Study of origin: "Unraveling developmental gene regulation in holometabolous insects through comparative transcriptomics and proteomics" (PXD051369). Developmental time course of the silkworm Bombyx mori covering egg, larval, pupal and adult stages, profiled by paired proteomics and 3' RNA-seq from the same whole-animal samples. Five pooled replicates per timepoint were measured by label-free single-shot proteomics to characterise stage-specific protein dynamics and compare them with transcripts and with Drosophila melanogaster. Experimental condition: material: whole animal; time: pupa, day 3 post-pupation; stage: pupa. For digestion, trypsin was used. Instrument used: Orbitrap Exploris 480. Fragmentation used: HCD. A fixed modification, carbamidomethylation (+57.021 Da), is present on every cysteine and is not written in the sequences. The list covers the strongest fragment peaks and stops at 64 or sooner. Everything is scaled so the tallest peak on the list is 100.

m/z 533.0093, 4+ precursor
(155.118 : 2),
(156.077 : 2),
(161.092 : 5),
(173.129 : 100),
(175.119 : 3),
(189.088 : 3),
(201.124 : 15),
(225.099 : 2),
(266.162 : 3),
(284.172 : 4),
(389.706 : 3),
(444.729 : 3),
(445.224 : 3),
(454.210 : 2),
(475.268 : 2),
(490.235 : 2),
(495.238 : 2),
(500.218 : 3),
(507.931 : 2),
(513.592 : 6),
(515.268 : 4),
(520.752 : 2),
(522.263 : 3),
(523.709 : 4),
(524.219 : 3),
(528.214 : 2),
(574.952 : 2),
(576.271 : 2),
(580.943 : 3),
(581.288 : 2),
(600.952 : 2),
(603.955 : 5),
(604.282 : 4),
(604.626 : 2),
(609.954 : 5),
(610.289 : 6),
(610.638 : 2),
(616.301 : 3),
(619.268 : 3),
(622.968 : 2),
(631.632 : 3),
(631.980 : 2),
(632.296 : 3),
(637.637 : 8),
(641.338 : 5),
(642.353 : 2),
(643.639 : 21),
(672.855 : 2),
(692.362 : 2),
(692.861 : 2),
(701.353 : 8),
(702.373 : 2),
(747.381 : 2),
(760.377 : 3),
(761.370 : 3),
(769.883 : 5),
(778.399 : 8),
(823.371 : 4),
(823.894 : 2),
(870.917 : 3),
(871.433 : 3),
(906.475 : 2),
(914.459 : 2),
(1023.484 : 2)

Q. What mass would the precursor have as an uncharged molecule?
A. 2128.008 Da, found by subtracting 1.00728 from the m/z and multiplying the difference by 4.

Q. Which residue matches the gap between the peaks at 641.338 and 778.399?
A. Peak-to-peak difference 137.061; matches histidine (H), residue mass 137.059.

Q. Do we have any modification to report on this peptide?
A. None to report.

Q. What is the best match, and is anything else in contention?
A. TVTSSDHGITSHQHTQQHK - confident

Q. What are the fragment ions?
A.
284.17: y2
641.34: y5
778.40: y6
389.71: y6++
522.26: y8++
616.30: y10++
701.35: y12++
769.88: y13++
513.59: y13+++
870.92: y15++
580.94: y15+++
609.95: y16+++
643.64: y17+++
201.12: b2
266.16: y2-H2O
760.38: y6-H2O
761.37: y6-NH3
444.73: y7-H2O++
445.22: y7-NH3++
173.13: a2
161.09: TS-CO internal
189.09: TS internal
225.10: SH internal
610.29: y16+++ isotope